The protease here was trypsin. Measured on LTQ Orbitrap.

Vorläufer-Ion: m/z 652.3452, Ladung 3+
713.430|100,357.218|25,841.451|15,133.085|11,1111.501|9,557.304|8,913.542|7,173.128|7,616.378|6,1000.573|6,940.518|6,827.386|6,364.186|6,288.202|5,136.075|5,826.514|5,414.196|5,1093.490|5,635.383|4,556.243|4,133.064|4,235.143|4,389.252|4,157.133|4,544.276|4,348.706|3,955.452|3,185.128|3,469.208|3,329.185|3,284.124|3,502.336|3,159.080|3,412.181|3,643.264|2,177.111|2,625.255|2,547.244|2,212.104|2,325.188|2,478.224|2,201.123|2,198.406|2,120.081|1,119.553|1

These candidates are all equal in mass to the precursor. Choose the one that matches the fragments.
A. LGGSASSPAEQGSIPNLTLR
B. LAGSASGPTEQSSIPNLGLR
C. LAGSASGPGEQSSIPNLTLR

Select C (LAGSASGPGEQSSIPNLTLR).

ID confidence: 99%
Explained peaks: 288.202: y2; 389.252: y3; 502.336: y4; 616.378: y5; 713.430: y6; 357.218: y6++; 826.514: y7; 913.542: y8; 1000.573: y9; 185.128: b2; 329.185: b4; 544.276: b7; 827.386: b10; 955.452: b11; 348.706: y6-NH3++; 1111.501: b13-H2O; 157.133: a2; 173.128: int. SI-CO; 201.123: int. SI; 212.104: int. PN; 284.124: int. PGE; 325.188: int. IPN; 412.181: int. PGEQ